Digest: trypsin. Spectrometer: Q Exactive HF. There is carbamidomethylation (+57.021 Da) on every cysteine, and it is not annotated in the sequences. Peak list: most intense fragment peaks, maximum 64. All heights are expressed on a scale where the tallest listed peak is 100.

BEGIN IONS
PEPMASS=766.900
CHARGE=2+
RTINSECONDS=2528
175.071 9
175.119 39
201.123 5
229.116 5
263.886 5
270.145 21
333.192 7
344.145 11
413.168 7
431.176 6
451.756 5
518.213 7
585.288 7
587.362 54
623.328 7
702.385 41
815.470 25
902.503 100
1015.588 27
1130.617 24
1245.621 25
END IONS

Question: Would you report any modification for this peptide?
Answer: No, none to report.

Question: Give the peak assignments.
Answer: y1 175.119, y5 587.362, y6 702.385, y7 815.470, y8 902.503, y8++ 451.756, y9 1015.588, y10 1130.617, y11++ 623.328, b2 175.071, b5 518.213, b3-H2O 270.145, internal-SL 201.123, internal-LDD 344.145, internal-SLDD 431.176

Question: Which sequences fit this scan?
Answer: SSLDDLSIDGQVKR
ID confidence: very high, 99%
Alternative assignments: none

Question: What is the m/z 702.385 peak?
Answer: The ion at m/z 702.385 is y6, corresponding to the last 6 residues (DGQVKR), charge 1+.